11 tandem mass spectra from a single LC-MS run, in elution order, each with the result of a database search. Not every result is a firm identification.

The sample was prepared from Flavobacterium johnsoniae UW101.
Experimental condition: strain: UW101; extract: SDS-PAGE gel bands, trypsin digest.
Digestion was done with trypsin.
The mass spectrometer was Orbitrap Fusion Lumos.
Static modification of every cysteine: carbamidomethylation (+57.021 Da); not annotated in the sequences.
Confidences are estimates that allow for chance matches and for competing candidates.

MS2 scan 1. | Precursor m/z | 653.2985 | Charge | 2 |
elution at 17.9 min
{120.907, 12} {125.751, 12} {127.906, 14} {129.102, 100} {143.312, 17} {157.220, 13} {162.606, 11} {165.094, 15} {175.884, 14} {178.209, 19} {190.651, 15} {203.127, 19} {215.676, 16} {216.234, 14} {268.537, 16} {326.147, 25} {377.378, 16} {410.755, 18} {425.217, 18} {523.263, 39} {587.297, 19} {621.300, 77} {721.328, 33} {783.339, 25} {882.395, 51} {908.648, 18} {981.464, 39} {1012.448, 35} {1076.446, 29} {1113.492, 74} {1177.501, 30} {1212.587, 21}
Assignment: KTYQM[Oxidation]DYANR
P(correct): 0.90
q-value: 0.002; Measured neutral mass: 1304.582 Da
Explained peaks:
{120.907, 12}(?) {125.751, 12}(?) {127.906, 14}(?) {129.102, 100}(?) {143.312, 17}(?) {157.220, 13}(?) {162.606, 11}(?) {165.094, 15}(?) {175.884, 14}(?) {178.209, 19}(?) {190.651, 15}(?) {203.127, 19}(?) {215.676, 16}(?) {216.234, 14}(?) {268.537, 16}(?) {326.147, 25}(b5-17^2+) {377.378, 16}(?) {410.755, 18}(?) {425.217, 18}(?) {523.263, 39}(y4) {587.297, 19}(?) {621.300, 77}(prec-64^2+) {721.328, 33}(y6-64) {783.339, 25}(b6) {882.395, 51}(b7-64) {908.648, 18}(?) {981.464, 39}(?) {1012.448, 35}(y8-64) {1076.446, 29}(y8) {1113.492, 74}(y9-64) {1177.501, 30}(y9) {1212.587, 21}(?)

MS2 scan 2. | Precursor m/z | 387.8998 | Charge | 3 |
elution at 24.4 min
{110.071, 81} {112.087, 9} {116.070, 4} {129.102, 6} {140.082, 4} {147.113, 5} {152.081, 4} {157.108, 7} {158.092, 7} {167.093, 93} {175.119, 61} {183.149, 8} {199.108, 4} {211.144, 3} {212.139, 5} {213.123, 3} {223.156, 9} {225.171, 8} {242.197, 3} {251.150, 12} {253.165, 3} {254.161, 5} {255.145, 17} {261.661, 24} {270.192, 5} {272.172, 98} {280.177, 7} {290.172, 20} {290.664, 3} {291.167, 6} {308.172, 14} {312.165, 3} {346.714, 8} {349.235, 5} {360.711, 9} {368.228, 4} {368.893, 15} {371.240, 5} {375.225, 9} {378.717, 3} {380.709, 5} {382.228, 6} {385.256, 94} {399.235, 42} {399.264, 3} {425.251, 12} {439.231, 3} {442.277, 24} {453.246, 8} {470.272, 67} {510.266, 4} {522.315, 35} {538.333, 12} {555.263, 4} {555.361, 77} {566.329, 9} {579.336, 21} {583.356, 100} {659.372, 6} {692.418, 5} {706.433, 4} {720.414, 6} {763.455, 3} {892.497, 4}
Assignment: MKPILQLYR
P(correct): 0.25
Measured neutral mass: 1160.678 Da
Explained peaks:
{110.071, 81}(?) {112.087, 9}(R-17 immonium) {116.070, 4}(?) {129.102, 6}(?) {140.082, 4}(?) {147.113, 5}(?) {152.081, 4}(?) {157.108, 7}(?) {158.092, 7}(y1-17) {167.093, 93}(?) {175.119, 61}(y1) {183.149, 8}(?) {199.108, 4}(?) {211.144, 3}(?) {212.139, 5}(?) {213.123, 3}(?) {223.156, 9}(?) {225.171, 8}(?) {242.197, 3}(?) {251.150, 12}(?) {253.165, 3}(?) {254.161, 5}(?) {255.145, 17}(?) {261.661, 24}(?) {270.192, 5}(?) {272.172, 98}(?) {280.177, 7}(?) {290.172, 20}(y4^2+) {290.664, 3}(?) {291.167, 6}(?) {308.172, 14}(?) {312.165, 3}(?) {346.714, 8}(y5^2+) {349.235, 5}(?) {360.711, 9}(?) {368.228, 4}(?) {368.893, 15}(?) {371.240, 5}(?) {375.225, 9}(?) {378.717, 3}(?) {380.709, 5}(?) {382.228, 6}(prec-17^3+) {385.256, 94}(?) {399.235, 42}(?) {399.264, 3}(?) {425.251, 12}(?) {439.231, 3}(?) {442.277, 24}(?) {453.246, 8}(b4-17) {470.272, 67}(b4) {510.266, 4}(?) {522.315, 35}(?) {538.333, 12}(?) {555.263, 4}(?) {555.361, 77}(?) {566.329, 9}(b5-17) {579.336, 21}(y4) {583.356, 100}(b5) {659.372, 6}(?) {692.418, 5}(y5) {706.433, 4}(?) {720.414, 6}(?) {763.455, 3}(?) {892.497, 4}(?)

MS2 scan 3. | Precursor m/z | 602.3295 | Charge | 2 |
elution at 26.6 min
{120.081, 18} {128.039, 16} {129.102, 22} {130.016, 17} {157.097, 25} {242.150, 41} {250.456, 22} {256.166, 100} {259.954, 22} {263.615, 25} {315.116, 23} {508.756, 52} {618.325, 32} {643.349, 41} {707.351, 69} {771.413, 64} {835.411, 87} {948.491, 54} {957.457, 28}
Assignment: VGVIQGM[Oxidation]LTNR
P(correct): 0.90
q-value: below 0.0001; Measured neutral mass: 1202.644 Da
Explained peaks:
{120.081, 18}(?) {128.039, 16}(?) {129.102, 22}(a2) {130.016, 17}(?) {157.097, 25}(b2) {242.150, 41}(internal-IQ) {250.456, 22}(?) {256.166, 100}(b3) {259.954, 22}(?) {263.615, 25}(?) {315.116, 23}(?) {508.756, 52}(?) {618.325, 32}(?) {643.349, 41}(y6-64) {707.351, 69}(y6) {771.413, 64}(y7-64) {835.411, 87}(y7) {948.491, 54}(y8) {957.457, 28}(?)

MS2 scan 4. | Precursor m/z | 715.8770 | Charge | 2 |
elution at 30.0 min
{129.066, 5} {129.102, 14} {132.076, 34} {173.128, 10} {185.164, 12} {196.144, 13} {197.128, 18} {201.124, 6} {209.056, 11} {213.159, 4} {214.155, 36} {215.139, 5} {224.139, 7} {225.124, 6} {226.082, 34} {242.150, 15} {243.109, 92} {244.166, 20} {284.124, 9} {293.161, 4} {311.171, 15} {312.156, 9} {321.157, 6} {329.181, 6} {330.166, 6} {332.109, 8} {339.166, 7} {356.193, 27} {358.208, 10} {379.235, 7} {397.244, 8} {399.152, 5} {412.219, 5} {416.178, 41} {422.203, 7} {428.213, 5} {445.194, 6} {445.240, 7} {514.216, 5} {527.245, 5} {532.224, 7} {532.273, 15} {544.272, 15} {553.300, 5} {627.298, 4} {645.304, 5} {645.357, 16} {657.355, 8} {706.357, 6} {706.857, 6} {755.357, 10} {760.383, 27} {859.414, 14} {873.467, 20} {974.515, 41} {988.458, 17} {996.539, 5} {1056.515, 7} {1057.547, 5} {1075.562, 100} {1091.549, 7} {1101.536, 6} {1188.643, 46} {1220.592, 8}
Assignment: NQITTLDLSSNPK
P(correct): 0.99
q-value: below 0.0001; Measured neutral mass: 1429.739 Da
Explained peaks:
{129.066, 5}(?) {129.102, 14}(y1-18) {132.076, 34}(?) {173.128, 10}(internal-LS-28) {185.164, 12}(?) {196.144, 13}(?) {197.128, 18}(internal-IT-18) {201.124, 6}(internal-LS) {209.056, 11}(?) {213.159, 4}(?) {214.155, 36}(internal-QI-28) {215.139, 5}(internal-IT) {224.139, 7}(?) {225.124, 6}(?) {226.082, 34}(b2-17) {242.150, 15}(internal-QI) {243.109, 92}(b2) {244.166, 20}(y2) {284.124, 9}(?) {293.161, 4}(?) {311.171, 15}(?) {312.156, 9}(internal-TLD-18) {321.157, 6}(?) {329.181, 6}(?) {330.166, 6}(internal-TLD) {332.109, 8}(?) {339.166, 7}(b3-17) {356.193, 27}(b3) {358.208, 10}(y3) {379.235, 7}(?) {397.244, 8}(?) {399.152, 5}(?) {412.219, 5}(?) {416.178, 41}(?) {422.203, 7}(?) {428.213, 5}(y4-17) {445.194, 6}(?) {445.240, 7}(y4) {514.216, 5}(?) {527.245, 5}(?) {532.224, 7}(?) {532.273, 15}(y5) {544.272, 15}(?) {553.300, 5}(?) {627.298, 4}(?) {645.304, 5}(?) {645.357, 16}(y6) {657.355, 8}(?) {706.357, 6}(?) {706.857, 6}(?) {755.357, 10}(?) {760.383, 27}(y7) {859.414, 14}(?) {873.467, 20}(y8) {974.515, 41}(y9) {988.458, 17}(?) {996.539, 5}(?) {1056.515, 7}(b10-17) {1057.547, 5}(y10-18) {1075.562, 100}(y10) {1091.549, 7}(?) {1101.536, 6}(?) {1188.643, 46}(y11) {1220.592, 8}(?)

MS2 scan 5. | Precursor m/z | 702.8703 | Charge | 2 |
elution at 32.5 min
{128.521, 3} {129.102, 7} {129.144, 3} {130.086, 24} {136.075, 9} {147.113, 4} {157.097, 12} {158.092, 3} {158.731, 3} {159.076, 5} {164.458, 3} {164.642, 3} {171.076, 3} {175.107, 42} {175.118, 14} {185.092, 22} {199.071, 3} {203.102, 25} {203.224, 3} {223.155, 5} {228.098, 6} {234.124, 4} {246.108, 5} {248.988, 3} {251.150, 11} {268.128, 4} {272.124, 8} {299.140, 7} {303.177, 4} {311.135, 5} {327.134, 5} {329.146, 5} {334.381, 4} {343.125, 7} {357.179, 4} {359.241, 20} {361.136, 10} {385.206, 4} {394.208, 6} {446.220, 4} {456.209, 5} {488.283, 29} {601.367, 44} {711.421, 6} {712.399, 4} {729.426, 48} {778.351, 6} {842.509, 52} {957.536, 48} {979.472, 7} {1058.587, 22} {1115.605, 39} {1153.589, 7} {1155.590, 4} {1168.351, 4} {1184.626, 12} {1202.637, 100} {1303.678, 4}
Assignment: TTSGTDLQIEALR
P(correct): 0.99
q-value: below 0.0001; Measured neutral mass: 1403.726 Da
Explained peaks:
{128.521, 3}(?) {129.102, 7}(?) {129.144, 3}(?) {130.086, 24}(?) {136.075, 9}(?) {147.113, 4}(?) {157.097, 12}(?) {158.092, 3}(y1-17) {158.731, 3}(?) {159.076, 5}(internal-GT) {164.458, 3}(?) {164.642, 3}(?) {171.076, 3}(?) {175.107, 42}(a2) {175.118, 14}(y1) {185.092, 22}(b2-18) {199.071, 3}(?) {203.102, 25}(b2) {203.224, 3}(?) {223.155, 5}(?) {228.098, 6}(internal-TSG-18) {234.124, 4}(?) {246.108, 5}(internal-TSG) {248.988, 3}(?) {251.150, 11}(?) {268.128, 4}(?) {272.124, 8}(b3-18) {299.140, 7}(?) {303.177, 4}(?) {311.135, 5}(?) {327.134, 5}(?) {329.146, 5}(b4-18) {334.381, 4}(?) {343.125, 7}(?) {357.179, 4}(internal-DLQ) {359.241, 20}(y3) {361.136, 10}(internal-SGTD) {385.206, 4}(?) {394.208, 6}(?) {446.220, 4}(?) {456.209, 5}(?) {488.283, 29}(y4) {601.367, 44}(y5) {711.421, 6}(y6-18) {712.399, 4}(y6-17) {729.426, 48}(y6) {778.351, 6}(?) {842.509, 52}(y7) {957.536, 48}(y8) {979.472, 7}(?) {1058.587, 22}(y9) {1115.605, 39}(y10) {1153.589, 7}(?) {1155.590, 4}(?) {1168.351, 4}(?) {1184.626, 12}(y11-18) {1202.637, 100}(y11) {1303.678, 4}(y12)

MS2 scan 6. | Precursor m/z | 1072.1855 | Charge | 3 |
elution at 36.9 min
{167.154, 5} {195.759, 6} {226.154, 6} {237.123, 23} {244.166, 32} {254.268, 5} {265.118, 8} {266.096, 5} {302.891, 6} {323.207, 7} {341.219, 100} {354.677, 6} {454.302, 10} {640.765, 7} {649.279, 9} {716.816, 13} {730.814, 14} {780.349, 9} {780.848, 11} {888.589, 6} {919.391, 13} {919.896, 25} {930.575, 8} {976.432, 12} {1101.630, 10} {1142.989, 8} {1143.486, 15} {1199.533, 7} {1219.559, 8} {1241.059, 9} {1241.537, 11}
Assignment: TYNNGEKHDTHYVYDIYGNLTYVIPPK
P(correct): 0.90
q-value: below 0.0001; Measured neutral mass: 3213.535 Da
Explained peaks:
{167.154, 5}(?) {195.759, 6}(?) {226.154, 6}(y2-18) {237.123, 23}(a2) {244.166, 32}(y2) {254.268, 5}(?) {265.118, 8}(b2) {266.096, 5}(?) {302.891, 6}(?) {323.207, 7}(y3-18) {341.219, 100}(y3) {354.677, 6}(?) {454.302, 10}(y4) {640.765, 7}(b11-17^2+) {649.279, 9}(b11^2+) {716.816, 13}(?) {730.814, 14}(b12^2+) {780.349, 9}(b13^2+) {780.848, 11}(b13^2+ isotope) {888.589, 6}(?) {919.391, 13}(b15^2+) {919.896, 25}(b15^2+ isotope) {930.575, 8}(?) {976.432, 12}(?) {1101.630, 10}(y10) {1142.989, 8}(b19^2+) {1143.486, 15}(b19^2+ isotope) {1199.533, 7}(b20^2+) {1219.559, 8}(?) {1241.059, 9}(b21-18^2+) {1241.537, 11}(?)

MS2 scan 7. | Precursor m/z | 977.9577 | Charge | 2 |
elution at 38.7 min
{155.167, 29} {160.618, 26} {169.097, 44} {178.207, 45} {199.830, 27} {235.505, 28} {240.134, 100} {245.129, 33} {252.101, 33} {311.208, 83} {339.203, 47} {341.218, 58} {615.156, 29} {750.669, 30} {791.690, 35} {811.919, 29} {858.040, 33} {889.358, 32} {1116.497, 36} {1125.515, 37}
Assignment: APAVPFCPFM[Oxidation]SETYPPK
P(correct): 0.90
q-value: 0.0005; Measured neutral mass: 1953.901 Da
Explained peaks:
{155.167, 29}(?) {160.618, 26}(?) {169.097, 44}(b2) {178.207, 45}(?) {199.830, 27}(?) {235.505, 28}(?) {240.134, 100}(b3) {245.129, 33}(?) {252.101, 33}(?) {311.208, 83}(a4) {339.203, 47}(b4) {341.218, 58}(y3) {615.156, 29}(?) {750.669, 30}(?) {791.690, 35}(?) {811.919, 29}(?) {858.040, 33}(?) {889.358, 32}(?) {1116.497, 36}(b10-18) {1125.515, 37}(?)

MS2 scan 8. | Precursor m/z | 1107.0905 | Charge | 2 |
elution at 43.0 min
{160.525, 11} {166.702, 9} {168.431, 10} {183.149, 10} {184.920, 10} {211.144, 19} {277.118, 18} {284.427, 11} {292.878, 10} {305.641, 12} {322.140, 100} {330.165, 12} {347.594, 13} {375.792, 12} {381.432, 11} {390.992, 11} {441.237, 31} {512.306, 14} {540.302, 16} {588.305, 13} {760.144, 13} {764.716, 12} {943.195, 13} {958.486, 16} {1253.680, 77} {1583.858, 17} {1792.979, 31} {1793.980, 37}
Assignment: SAYVPLTEVPVVYEYIKDK
P(correct): 0.60
Measured neutral mass: 2212.166 Da
Explained peaks:
{160.525, 11}(?) {166.702, 9}(?) {168.431, 10}(?) {183.149, 10}(?) {184.920, 10}(?) {211.144, 19}(?) {277.118, 18}(?) {284.427, 11}(?) {292.878, 10}(?) {305.641, 12}(?) {322.140, 100}(b3) {330.165, 12}(internal-TEV) {347.594, 13}(?) {375.792, 12}(?) {381.432, 11}(?) {390.992, 11}(?) {441.237, 31}(internal-PLTE) {512.306, 14}(?) {540.302, 16}(internal-PLTEV) {588.305, 13}(internal-PVVYE) {760.144, 13}(?) {764.716, 12}(?) {943.195, 13}(?) {958.486, 16}(y7) {1253.680, 77}(y10) {1583.858, 17}(?) {1792.979, 31}(y15) {1793.980, 37}(y15 isotope)

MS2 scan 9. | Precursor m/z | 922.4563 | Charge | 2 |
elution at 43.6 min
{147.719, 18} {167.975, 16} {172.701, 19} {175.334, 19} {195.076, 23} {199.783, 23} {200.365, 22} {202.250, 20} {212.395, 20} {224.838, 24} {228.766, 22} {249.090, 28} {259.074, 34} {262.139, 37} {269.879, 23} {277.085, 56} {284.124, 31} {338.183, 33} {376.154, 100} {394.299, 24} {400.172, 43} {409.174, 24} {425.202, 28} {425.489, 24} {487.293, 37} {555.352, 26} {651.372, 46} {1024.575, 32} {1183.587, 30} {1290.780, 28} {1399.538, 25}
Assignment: M[Oxidation]EVELDSPYILLYDK
P(correct): 0.90
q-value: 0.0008; Measured neutral mass: 1842.898 Da
Explained peaks:
{147.719, 18}(?) {167.975, 16}(?) {172.701, 19}(?) {175.334, 19}(?) {195.076, 23}(?) {199.783, 23}(?) {200.365, 22}(?) {202.250, 20}(?) {212.395, 20}(?) {224.838, 24}(?) {228.766, 22}(?) {249.090, 28}(a2) {259.074, 34}(b2-18) {262.139, 37}(y2) {269.879, 23}(?) {277.085, 56}(b2) {284.124, 31}(?) {338.183, 33}(?) {376.154, 100}(b3) {394.299, 24}(?) {400.172, 43}(?) {409.174, 24}(?) {425.202, 28}(y3) {425.489, 24}(?) {487.293, 37}(internal-PYIL) {555.352, 26}(?) {651.372, 46}(y5) {1024.575, 32}(y8) {1183.587, 30}(?) {1290.780, 28}(?) {1399.538, 25}(?)

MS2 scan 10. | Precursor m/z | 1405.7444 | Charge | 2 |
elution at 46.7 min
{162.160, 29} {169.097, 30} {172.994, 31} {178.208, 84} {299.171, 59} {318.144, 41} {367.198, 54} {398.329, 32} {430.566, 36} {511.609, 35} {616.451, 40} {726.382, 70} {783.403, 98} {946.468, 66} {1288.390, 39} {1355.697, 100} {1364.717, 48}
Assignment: NALPAVDADKLFSLPAGAIYGPYVYGK
P(correct): 0.60
Measured neutral mass: 2809.474 Da
Explained peaks:
{162.160, 29}(?) {169.097, 30}(internal-PA) {172.994, 31}(?) {178.208, 84}(?) {299.171, 59}(b3) {318.144, 41}(internal-YGP) {367.198, 54}(y3) {398.329, 32}(?) {430.566, 36}(?) {511.609, 35}(?) {616.451, 40}(?) {726.382, 70}(y6) {783.403, 98}(y7) {946.468, 66}(y8) {1288.390, 39}(?) {1355.697, 100}(y13) {1364.717, 48}(?)

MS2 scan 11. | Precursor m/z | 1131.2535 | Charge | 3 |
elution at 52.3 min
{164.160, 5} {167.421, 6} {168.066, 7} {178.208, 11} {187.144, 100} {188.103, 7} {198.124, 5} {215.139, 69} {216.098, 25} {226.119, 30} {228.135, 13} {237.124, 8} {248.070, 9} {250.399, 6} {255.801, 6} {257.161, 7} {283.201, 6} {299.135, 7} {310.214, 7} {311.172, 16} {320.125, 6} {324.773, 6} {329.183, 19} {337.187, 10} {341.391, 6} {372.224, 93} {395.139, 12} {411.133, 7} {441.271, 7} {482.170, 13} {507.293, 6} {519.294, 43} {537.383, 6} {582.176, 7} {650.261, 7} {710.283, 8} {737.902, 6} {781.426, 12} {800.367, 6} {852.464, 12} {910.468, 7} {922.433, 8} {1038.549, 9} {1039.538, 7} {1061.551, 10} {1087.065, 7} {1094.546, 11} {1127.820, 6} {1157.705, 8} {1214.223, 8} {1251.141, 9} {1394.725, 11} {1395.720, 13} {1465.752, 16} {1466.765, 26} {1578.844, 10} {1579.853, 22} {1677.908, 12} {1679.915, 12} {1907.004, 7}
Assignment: TIINTYSVSCYALDIVLANNKWAYVFPQK
P(correct): 0.90
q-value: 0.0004; Measured neutral mass: 3390.739 Da
Explained peaks:
{164.160, 5}(?) {167.421, 6}(?) {168.066, 7}(?) {178.208, 11}(?) {187.144, 100}(a2) {188.103, 7}(internal-NT-28) {198.124, 5}(internal-PQ-28) {215.139, 69}(b2) {216.098, 25}(internal-NT) {226.119, 30}(internal-PQ) {228.135, 13}(internal-IN) {237.124, 8}(?) {248.070, 9}(internal-SC) {250.399, 6}(?) {255.801, 6}(?) {257.161, 7}(y2-18) {283.201, 6}(?) {299.135, 7}(?) {310.214, 7}(b3-18) {311.172, 16}(internal-INT-18) {320.125, 6}(?) {324.773, 6}(?) {329.183, 19}(internal-INT) {337.187, 10}(?) {341.391, 6}(?) {372.224, 93}(y3) {395.139, 12}(internal-CYA) {411.133, 7}(internal-SCY) {441.271, 7}(internal-LDIV) {482.170, 13}(internal-SCYA) {507.293, 6}(?) {519.294, 43}(y4) {537.383, 6}(?) {582.176, 7}(?) {650.261, 7}(?) {710.283, 8}(?) {737.902, 6}(?) {781.426, 12}(y6) {800.367, 6}(?) {852.464, 12}(y7) {910.468, 7}(?) {922.433, 8}(?) {1038.549, 9}(y8) {1039.538, 7}(?) {1061.551, 10}(?) {1087.065, 7}(?) {1094.546, 11}(?) {1127.820, 6}(?) {1157.705, 8}(?) {1214.223, 8}(?) {1251.141, 9}(?) {1394.725, 11}(y11) {1395.720, 13}(y11 isotope) {1465.752, 16}(y12) {1466.765, 26}(y12 isotope) {1578.844, 10}(y13) {1579.853, 22}(?) {1677.908, 12}(y14) {1679.915, 12}(?) {1907.004, 7}(?)